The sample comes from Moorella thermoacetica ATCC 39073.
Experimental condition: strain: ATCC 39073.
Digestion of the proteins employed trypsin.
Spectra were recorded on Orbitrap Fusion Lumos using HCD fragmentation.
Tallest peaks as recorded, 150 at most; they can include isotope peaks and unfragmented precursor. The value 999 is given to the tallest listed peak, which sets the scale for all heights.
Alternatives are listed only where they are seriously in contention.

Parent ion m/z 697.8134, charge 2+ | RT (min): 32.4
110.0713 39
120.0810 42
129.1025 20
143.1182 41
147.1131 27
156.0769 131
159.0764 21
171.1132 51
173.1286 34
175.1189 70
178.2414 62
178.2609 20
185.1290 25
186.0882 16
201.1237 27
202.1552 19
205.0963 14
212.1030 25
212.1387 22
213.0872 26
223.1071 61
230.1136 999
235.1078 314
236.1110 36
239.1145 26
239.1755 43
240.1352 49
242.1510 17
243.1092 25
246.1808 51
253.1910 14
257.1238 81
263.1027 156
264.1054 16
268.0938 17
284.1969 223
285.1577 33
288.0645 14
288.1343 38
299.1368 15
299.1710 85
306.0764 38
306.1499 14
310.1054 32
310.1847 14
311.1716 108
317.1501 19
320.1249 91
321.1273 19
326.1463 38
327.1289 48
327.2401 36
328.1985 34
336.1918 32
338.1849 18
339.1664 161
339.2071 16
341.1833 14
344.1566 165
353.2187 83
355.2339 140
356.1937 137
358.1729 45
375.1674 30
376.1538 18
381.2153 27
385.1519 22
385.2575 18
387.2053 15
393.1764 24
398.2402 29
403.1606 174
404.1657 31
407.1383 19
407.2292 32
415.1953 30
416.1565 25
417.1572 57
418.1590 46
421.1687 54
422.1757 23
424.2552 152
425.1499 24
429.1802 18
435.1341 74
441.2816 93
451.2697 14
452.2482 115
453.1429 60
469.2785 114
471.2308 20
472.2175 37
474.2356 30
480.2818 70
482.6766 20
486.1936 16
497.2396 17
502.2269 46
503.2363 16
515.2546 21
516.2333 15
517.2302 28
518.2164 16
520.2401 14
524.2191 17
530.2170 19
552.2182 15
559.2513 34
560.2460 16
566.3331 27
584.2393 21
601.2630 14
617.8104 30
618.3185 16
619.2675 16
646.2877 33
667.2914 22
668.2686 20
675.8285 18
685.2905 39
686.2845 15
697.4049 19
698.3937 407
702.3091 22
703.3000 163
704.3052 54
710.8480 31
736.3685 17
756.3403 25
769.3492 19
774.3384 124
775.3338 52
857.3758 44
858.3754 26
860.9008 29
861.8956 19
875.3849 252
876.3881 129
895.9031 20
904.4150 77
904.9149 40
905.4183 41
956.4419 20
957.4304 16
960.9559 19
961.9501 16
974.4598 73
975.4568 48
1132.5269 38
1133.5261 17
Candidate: DFGTVTAGSSNTTH
Confidence: 99%
Mods: none
Elemental formula: C57H87N17O24
Monoisotopic mass: 1393.6110 Da
Intensity explained: 43%
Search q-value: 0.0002
Specificity: one end was not made by the enzyme
Order not shown by the fragments: D1-F2
Explained peaks: 156.0769 (y1 +H), 257.1238 (y2 +T), 358.1729 (y3 +T), 472.2175 (y4 +N), 559.2513 (y5 +S), 646.2877 (y6 +S), 703.3000 (y7 +G), 774.3384 (y8 +A), 875.3849 (y9 +T), 974.4598 (y10 +V), 1132.5269 (y12 +GT), 263.1027 (b2 +DF), 320.1249 (b3 +G), 421.1687 (b4 +T), 520.2401 (b5 +V), 239.1145 (y2-H2O), 685.2905 (y7-H2O), 686.2845 (y7-NH3), 756.3403 (y8-H2O), 857.3758 (y9-H2O), 956.4419 (y10-H2O), 957.4304 (y10-NH3), 403.1606 (b4-H2O), 502.2269 (b5-H2O), 235.1078 (a2), 393.1764 (a4), 212.1030 (internal-TAG-H2O), 230.1136 (internal-TAG), 110.0713 (imm. H), 120.0810 (imm. F), 236.1110 (a2 13C), 264.1054 (b2 13C), 321.1273 (b3 13C), 404.1657 (b4-H2O 13C), 422.1757 (b4 13C), 704.3052 (y7 13C), 858.3754 (y9-H2O 13C), 876.3881 (y9 13C), 975.4568 (y10 13C), 1133.5261 (y12 13C)